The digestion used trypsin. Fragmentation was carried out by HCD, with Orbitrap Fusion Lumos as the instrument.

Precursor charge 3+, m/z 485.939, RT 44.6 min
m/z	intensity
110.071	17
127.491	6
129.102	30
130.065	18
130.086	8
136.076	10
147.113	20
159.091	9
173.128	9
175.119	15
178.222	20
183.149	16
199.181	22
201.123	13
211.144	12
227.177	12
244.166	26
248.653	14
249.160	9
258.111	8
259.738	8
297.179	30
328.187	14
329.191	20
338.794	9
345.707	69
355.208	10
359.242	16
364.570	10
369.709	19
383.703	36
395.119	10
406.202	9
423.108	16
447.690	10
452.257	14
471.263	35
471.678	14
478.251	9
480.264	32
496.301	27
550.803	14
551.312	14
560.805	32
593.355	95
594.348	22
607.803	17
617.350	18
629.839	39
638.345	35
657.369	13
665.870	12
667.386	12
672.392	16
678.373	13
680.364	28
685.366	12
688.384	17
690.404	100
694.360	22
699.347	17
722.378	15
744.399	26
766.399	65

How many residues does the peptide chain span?
The peptide has 12 residues.

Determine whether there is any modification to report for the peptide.
No reportable modification.

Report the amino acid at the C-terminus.
That is arginine (R).

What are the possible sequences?
TPRPWQPPHIAR - very high, 99%

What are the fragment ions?
110.071: imm. H; 159.091: imm. W; 175.119: y1+; 248.653: y4++; 297.179: y5++; 345.707: y6++; 355.208: b3+; 359.242: y3+; 383.703: b6++; 452.257: b4+; 480.264: prec-NH3+++; 496.301: y4+; 551.312: y9++; 593.355: y5+; 638.345: b5+; 690.404: y6+; 766.399: b6+

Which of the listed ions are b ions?
b3, b4, b5 and b6.

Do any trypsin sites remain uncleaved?
No missed cleavages.

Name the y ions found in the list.
y1, y3, y4, y5, y6 and y9.

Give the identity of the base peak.
Peak at m/z 690.404, assigned y6+: the last 6 residues (PPHIAR), charge 1+.